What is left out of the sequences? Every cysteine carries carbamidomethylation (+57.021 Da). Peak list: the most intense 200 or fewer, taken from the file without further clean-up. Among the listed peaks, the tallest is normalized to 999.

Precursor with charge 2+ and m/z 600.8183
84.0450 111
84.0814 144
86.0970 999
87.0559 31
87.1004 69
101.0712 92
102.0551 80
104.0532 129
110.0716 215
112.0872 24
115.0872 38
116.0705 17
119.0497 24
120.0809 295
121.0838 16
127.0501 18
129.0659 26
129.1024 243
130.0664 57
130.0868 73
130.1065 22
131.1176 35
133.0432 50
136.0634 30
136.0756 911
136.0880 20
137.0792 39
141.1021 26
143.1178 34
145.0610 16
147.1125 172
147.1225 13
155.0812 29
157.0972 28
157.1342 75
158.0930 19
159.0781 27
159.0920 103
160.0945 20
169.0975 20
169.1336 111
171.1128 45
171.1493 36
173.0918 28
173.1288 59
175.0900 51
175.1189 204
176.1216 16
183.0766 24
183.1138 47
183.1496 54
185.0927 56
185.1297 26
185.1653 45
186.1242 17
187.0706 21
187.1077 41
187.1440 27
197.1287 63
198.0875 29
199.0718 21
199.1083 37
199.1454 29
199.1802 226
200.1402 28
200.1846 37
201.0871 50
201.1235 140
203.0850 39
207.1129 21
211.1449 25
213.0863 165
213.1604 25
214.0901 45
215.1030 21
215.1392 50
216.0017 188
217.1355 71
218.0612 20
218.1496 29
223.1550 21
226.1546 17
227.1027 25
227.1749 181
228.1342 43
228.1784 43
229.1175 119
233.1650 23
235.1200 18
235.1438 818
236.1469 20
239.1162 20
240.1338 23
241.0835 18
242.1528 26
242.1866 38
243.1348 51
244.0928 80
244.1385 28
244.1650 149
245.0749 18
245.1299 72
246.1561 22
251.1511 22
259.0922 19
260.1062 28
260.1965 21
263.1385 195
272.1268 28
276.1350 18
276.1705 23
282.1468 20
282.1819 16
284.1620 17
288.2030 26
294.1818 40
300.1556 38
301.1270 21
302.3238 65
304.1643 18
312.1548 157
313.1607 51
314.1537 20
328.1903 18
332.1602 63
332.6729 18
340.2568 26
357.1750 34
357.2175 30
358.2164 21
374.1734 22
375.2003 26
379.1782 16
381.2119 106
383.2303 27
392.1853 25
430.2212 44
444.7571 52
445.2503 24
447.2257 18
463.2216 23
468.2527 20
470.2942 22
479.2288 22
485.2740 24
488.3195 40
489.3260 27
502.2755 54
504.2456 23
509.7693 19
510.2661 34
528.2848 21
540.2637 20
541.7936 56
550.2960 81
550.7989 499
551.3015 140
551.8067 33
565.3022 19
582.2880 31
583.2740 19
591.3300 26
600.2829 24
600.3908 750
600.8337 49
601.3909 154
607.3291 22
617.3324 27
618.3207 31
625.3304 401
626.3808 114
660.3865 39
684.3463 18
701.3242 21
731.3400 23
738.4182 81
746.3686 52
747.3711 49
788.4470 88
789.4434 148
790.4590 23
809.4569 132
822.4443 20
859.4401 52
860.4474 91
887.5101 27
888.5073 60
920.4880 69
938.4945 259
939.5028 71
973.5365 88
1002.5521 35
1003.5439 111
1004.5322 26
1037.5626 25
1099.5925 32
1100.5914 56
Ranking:
#1 YVEALPFSFK (confident)
Modified residues: none
Formula: C60H85N11O15
Bond coverage: 9 of 9
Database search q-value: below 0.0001
Measured neutral mass: 1199.622 Da
Residues the ladder does not order: none
Assigned peaks: [(84.0450, "imm E-H2O"), (84.0814, "imm K-NH3"), (86.0970, "imm L/I"), (87.1004, "imm L/I 13C"), (102.0551, "imm E"), (120.0809, "imm F"), (121.0838, "imm F 13C"), (129.1024, "y_1-H2O"), (130.0868, "y_1-NH3"), (130.1065, "y_1-H2O 13C"), (136.0756, "imm Y"), (137.0792, "imm Y 13C"), (147.1125, "y_1"), (157.1342, "int AL-CO"), (173.0918, "int EA-CO"), (183.0766, "int EA-H2O"), (183.1496, "int LP-CO"), (185.1297, "int AL"), (201.0871, "int EA"), (201.1235, "int VE-CO"), (211.1449, "int LP"), (229.1175, "int VE"), (235.1438, "a_2"), (236.1469, "a_2 13C"), (245.1299, "b_2-H2O"), (263.1385, "b_2"), (276.1705, "y_2-H2O"), (282.1468, "int VEA-H2O"), (282.1819, "int ALP"), (294.1818, "y_2"), (300.1556, "int VEA"), (304.1643, "y_5-H2O^2"), (332.1602, "int PFS"), (374.1734, "b_3-H2O"), (381.2119, "y_3"), (392.1853, "b_3"), (463.2216, "b_4"), (479.2288, "int PFSF"), (510.2661, "y_4-H2O"), (528.2848, "y_4"), (607.3291, "y_5-H2O"), (625.3304, "y_5"), (738.4182, "y_6"), (809.4569, "y_7"), (920.4880, "y_8-H2O"), (938.4945, "y_8"), (939.5028, "y_8 13C"), (1037.5626, "y_9")]

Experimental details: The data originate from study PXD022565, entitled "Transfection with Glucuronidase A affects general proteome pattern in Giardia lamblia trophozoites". In terms of species, the sample is from Giardia duodenalis assemblage B. The sample: strain: WBC6; material: trophozoites; genotype: wild type (untransfected); medium: modified TYI-S-33. Proteolytic enzyme: trypsin. MS/MS on Q Exactive HF, fragmentation by HCD.